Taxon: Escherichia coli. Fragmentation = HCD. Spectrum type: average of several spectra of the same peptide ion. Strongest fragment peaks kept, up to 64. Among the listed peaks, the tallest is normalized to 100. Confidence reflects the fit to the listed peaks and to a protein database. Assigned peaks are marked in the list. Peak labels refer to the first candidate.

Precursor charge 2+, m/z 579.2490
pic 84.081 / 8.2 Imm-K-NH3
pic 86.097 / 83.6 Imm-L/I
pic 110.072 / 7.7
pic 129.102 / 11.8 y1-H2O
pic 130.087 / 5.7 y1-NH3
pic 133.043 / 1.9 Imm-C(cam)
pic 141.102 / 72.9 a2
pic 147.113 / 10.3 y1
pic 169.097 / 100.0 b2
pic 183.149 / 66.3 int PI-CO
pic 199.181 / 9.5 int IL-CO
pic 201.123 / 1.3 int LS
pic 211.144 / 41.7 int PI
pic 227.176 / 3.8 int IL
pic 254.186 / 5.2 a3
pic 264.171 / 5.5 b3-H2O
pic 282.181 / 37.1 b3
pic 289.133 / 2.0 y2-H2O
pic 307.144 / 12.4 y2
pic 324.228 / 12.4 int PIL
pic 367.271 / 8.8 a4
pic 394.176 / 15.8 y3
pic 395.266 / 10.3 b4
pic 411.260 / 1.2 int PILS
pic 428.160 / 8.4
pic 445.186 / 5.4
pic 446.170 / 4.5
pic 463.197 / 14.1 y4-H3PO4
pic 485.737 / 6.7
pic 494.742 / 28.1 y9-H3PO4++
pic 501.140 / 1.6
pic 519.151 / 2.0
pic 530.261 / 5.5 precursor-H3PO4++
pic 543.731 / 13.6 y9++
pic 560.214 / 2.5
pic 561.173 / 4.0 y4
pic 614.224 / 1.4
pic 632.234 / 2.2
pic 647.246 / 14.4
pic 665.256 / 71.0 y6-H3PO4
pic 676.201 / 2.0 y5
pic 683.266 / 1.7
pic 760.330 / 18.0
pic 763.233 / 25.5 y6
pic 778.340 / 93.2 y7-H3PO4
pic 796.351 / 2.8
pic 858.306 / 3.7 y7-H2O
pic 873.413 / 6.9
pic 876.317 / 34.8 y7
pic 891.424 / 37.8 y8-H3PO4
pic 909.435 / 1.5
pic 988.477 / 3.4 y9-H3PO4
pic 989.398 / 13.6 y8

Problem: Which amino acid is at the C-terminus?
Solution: K (lysine).

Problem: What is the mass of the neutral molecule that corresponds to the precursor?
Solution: 1156.483 Da, the result of (m/z minus 1.00728) times 2.

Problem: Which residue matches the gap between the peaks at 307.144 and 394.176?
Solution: The distance between the peaks is 87.032, which fits the residue mass of serine (S), 87.032.

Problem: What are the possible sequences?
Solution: APILSDS[Phospho]SC[Carbamidomethyl]K
ID confidence: probable
Also possible: APILSDSS[Phospho]C[Carbamidomethyl]K, outside chance
The peaks do not settle the modification site.

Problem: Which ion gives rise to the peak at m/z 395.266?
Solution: The identity of the m/z 395.266 peak is b4: the first 4 residues (APIL), charge 1+.